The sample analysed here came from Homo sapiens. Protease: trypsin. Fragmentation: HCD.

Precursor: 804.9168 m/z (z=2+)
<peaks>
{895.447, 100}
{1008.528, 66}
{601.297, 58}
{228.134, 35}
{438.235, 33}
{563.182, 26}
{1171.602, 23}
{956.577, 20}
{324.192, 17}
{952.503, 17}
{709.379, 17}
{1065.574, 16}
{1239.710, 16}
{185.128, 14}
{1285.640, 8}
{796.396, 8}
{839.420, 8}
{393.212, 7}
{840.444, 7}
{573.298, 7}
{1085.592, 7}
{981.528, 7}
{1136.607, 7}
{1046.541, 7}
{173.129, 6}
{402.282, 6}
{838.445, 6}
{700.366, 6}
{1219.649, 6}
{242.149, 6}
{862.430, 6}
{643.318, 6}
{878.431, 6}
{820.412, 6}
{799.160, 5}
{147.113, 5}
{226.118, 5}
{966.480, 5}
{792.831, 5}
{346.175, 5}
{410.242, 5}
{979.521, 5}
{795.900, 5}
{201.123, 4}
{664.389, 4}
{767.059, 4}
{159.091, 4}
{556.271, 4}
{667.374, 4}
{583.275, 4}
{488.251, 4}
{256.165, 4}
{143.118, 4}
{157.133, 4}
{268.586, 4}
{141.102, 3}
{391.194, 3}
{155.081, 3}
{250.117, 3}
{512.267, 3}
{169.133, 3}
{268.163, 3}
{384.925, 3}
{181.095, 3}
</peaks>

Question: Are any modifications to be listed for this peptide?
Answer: Yes, this peptide has cyclisation to pyroglutamate on the N-terminus and carbamidomethylation on C9.

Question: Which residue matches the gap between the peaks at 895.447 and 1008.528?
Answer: The spacing of 113.081 matches leucine or isoleucine (L/I), whose residue mass is 113.084.

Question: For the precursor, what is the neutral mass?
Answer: Mass (neutral) 1607.819 Da, computed as (m/z − 1.00728) × 2.

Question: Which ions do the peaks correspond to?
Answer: 147.113 (y1) | 402.282 (y3) | 709.379 (y5) | 895.447 (y7) | 1008.528 (y8) | 1171.602 (y9) | 1285.640 (y10) | 643.318 (y10 2+) | 324.192 (b3) | 438.235 (b4) | 601.297 (b5) | 820.412 (y6-H2O) | 410.242 (a4) | 795.900 (parent-H2O 2+) | 796.396 (parent-NH3 2+) | 228.134 (LN internal)

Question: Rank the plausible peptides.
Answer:
* [-17.0265]-QVLNYLGEC[+57.0215]FRVK (very strong)

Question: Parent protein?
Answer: DNA-directed RNA polymerase I subunit RPA2 (POLR1B, Q9H9Y6), residues 299 to 311.

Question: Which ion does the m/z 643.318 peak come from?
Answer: m/z 643.318 is y10 2+: the last 10 residues (NYLGECFRVK), charge 2+.

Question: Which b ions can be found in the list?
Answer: b3, b4 and b5.

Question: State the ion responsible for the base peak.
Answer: The ion y7 gives the peak at m/z 895.447; it corresponds to the last 7 residues (GECFRVK), charge 1+.